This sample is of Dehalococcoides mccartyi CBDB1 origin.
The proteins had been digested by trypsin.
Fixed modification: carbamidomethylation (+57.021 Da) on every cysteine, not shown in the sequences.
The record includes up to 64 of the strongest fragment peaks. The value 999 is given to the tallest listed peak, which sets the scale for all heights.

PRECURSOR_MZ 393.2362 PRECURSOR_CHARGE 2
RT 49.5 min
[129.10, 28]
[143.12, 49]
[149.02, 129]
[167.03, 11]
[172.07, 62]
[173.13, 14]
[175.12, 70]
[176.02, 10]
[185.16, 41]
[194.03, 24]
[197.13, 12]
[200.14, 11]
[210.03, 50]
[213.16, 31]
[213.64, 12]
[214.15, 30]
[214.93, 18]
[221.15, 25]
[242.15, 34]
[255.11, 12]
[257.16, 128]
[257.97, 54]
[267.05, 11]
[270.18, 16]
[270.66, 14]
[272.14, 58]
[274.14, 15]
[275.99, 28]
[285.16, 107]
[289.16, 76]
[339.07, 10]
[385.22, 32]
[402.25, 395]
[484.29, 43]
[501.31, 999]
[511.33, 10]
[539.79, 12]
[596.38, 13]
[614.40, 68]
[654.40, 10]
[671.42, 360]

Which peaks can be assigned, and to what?
y1 at 175.12, y2 at 289.16, y3 at 402.25, y4 at 501.31, y5 at 614.40, y6 at 671.42, b2 at 172.07, b3 at 285.16, y2-NH3 at 272.14, y3-NH3 at 385.22, y4-NH3 at 484.29, y6-NH3 at 654.40, a3 at 257.16, int(IV-CO) at 185.16, int(IV) at 213.16, int(GIV) at 270.18

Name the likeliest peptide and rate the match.
1. (carb)-AGIVINR [high]

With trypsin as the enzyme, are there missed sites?
It has none.

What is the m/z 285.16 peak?
m/z 285.16 = b3; the first 3 residues (AGI), charge 1+.